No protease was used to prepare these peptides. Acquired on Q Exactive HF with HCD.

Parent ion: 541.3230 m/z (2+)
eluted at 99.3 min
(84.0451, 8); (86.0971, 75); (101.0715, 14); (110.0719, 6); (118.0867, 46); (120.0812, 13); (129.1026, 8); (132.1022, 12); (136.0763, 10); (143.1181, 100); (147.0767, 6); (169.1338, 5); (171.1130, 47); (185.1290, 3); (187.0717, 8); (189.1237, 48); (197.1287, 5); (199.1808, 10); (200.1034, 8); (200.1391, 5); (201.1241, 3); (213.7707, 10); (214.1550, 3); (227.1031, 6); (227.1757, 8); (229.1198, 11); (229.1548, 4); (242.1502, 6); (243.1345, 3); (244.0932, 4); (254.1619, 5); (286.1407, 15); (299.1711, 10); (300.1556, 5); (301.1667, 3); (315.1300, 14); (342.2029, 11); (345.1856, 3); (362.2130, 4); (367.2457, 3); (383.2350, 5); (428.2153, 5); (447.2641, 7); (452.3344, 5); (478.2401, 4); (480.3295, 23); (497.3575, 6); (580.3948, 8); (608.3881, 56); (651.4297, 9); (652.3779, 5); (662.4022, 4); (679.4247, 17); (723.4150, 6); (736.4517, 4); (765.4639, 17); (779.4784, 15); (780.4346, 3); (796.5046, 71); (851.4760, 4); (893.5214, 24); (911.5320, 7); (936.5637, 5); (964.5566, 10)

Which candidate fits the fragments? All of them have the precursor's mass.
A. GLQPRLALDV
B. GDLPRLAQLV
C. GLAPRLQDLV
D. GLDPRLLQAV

Which one? D, GLDPRLLQAV.

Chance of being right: 99%
Explained peaks:
immonium Q-NH3	84.0451
immonium L/I	86.0971
immonium Q	101.0715
y1	118.0867
a2	143.1181
b2	171.1130
y2	189.1237
internal LL-CO	199.1808
internal QA	200.1034
internal LD-CO	201.1241
internal LQ-CO	214.1550
internal LL	227.1757
internal LD	229.1198
internal LQ	242.1502
internal PR	254.1619
b3	286.1407
y3-H2O	299.1711
y3-NH3	300.1556
internal PRL	367.2457
b7^2+	383.2350
b8^2+	447.2641
internal PRLL	480.3295
internal PRLLQ	608.3881
b6	652.3779
internal PRLLQA	679.4247
b7	765.4639
y7-NH3	779.4784
y7	796.5046
b8	893.5214
y8	911.5320
a9	936.5637
b9	964.5566